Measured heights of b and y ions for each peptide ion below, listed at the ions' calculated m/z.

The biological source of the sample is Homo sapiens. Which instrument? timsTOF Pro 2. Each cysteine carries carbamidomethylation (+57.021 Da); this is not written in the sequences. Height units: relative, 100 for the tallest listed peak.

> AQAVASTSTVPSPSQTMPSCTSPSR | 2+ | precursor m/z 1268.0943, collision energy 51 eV
359.204,64 = y3
441.246,60 = b5
446.236,79 = y4
528.278,85 = b6
629.325,56 = b7
716.357,55 = b8
891.399,100 = y8
916.473,41 = b10
1123.487,100 = y10
1619.715,71 = y15

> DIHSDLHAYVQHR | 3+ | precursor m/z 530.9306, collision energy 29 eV
312.178,19 = y2
409.693,47 = b7++
440.236,51 = y3
445.212,51 = b8++
453.209,100 = b4
526.743,39 = b9++
539.305,34 = y4
568.236,31 = b5
613.307,22 = y10++
681.320,41 = b6
681.837,48 = y11++
702.368,42 = y5
773.405,25 = y6
818.379,35 = b7
910.464,8 = y7
1052.480,26 = b9
1225.607,31 = y10

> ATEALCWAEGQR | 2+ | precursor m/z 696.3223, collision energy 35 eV
302.135,52 = b3
360.199,65 = y3
373.172,59 = b4
486.256,44 = b5
489.242,100 = y4
560.279,52 = y5
746.358,68 = y6
906.389,79 = y7
1019.473,73 = y8
1090.510,53 = y9
1219.552,29 = y10